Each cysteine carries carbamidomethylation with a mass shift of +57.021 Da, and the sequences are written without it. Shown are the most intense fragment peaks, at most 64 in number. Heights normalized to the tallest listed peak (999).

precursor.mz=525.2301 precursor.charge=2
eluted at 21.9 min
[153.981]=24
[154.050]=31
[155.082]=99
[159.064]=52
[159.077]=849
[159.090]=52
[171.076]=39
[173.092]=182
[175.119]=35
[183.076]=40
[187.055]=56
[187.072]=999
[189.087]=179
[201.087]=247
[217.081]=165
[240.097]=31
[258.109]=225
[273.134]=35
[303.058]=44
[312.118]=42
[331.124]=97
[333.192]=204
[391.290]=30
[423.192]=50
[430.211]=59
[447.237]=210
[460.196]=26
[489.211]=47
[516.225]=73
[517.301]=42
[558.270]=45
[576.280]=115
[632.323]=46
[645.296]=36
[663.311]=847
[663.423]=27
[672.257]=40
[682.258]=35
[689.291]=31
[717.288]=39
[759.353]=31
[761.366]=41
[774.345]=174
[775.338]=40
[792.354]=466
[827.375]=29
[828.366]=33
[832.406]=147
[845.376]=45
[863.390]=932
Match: GEAESENWK
Est. probability: 99%
Other possibilities: -
Modifications: none
Share of listed intensity explained: 85%
Bond coverage: 6 of 8
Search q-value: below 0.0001
Protein: Endoribonuclease YicC-like N-terminal domain-containing protein (aq_770, O66969)
Organism: Aquifex aeolicus
Precursor neutral mass: 1048.446 Da
Order not fixed by the main ion series: G1-E2, W8-K9
Ions assigned:
[153.981]=24 (unassigned)
[154.050]=31 (unassigned)
[155.082]=99 (unassigned)
[159.064]=52 (unassigned)
[159.077]=849 (a2)
[159.090]=52 (imm W)
[171.076]=39 (unassigned)
[173.092]=182 (int EA-CO)
[175.119]=35 (unassigned)
[183.076]=40 (int EA-H2O)
[187.055]=56 (unassigned)
[187.072]=999 (b2)
[189.087]=179 (int ES-CO)
[201.087]=247 (int EA)
[217.081]=165 (int ES)
[240.097]=31 (b3-H2O)
[258.109]=225 (b3)
[273.134]=35 (unassigned)
[303.058]=44 (unassigned)
[312.118]=42 (unassigned)
[331.124]=97 (int SEN)
[333.192]=204 (y2)
[391.290]=30 (unassigned)
[423.192]=50 (y7-H2O 2+)
[430.211]=59 (y3-NH3)
[447.237]=210 (y3)
[460.196]=26 (unassigned)
[489.211]=47 (unassigned)
[516.225]=73 (p-H2O 2+)
[517.301]=42 (unassigned)
[558.270]=45 (y4-H2O)
[576.280]=115 (y4)
[632.323]=46 (unassigned)
[645.296]=36 (y5-H2O)
[663.311]=847 (y5)
[663.423]=27 (unassigned)
[672.257]=40 (unassigned)
[682.258]=35 (unassigned)
[689.291]=31 (unassigned)
[717.288]=39 (unassigned)
[759.353]=31 (unassigned)
[761.366]=41 (unassigned)
[774.345]=174 (y6-H2O)
[775.338]=40 (unassigned)
[792.354]=466 (y6)
[827.375]=29 (unassigned)
[828.366]=33 (unassigned)
[832.406]=147 (unassigned)
[845.376]=45 (y7-H2O)
[863.390]=932 (y7)

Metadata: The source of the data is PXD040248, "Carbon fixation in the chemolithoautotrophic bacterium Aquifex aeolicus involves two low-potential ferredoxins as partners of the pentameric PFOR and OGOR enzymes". Sample species: Aquifex aeolicus. Sample conditions: strain: VF5; material: cells; medium: SME mineral medium with thiosulfate under H2/CO2; time: late exponential phase; extract: total protein extract (5% SDS), S-Trap digestion. Peptides were generated by digestion with trypsin. MS2 spectra: HCD, acquired on Q Exactive.